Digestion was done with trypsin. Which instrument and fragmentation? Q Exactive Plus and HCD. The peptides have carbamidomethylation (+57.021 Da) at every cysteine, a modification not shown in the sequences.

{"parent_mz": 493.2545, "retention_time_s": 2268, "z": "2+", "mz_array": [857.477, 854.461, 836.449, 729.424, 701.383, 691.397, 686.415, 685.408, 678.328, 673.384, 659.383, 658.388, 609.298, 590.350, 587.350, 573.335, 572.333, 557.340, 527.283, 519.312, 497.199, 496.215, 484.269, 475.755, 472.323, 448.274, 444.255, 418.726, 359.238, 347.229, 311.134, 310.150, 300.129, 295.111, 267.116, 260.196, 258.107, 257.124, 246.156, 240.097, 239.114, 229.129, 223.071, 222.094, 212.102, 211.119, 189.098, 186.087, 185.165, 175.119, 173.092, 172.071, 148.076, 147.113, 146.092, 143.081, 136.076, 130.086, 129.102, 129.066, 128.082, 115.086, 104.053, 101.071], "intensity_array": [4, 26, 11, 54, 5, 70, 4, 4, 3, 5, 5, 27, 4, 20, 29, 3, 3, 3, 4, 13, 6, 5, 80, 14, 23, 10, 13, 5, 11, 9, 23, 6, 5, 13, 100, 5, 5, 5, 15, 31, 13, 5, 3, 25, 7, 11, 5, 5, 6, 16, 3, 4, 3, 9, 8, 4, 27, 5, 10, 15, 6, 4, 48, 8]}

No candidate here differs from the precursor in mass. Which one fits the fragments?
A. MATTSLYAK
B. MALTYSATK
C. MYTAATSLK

Candidate C.

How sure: 0.99
Fragment annotation:
y(1)	147.113
y(2)	260.196
y(3)	347.229
y(4)	448.274
y(5)	519.312
y(6)	590.350
y(7)	691.397
y(8)	854.461
b(2)	295.111
y(1)-H2O	129.102
y(1)-NH3	130.086
y(7)-H2O	673.384
y(8)-H2O	836.449
y(8)-H2O++	418.726
a(2)	267.116
int. AA-CO	115.086
int. AA	143.081
int. TA	173.092
M immonium	104.053
Y immonium	136.076
Further peaks fit a co-eluting peptide: QQAADLIAR (2+, m/z 493.27): y(1) 175.119, y(2) 246.156, b(2) 257.124, y(3) 359.238, y(4) 472.323, y(5) 587.350, y(6) 658.388, y(7) 729.424, y(8) 857.477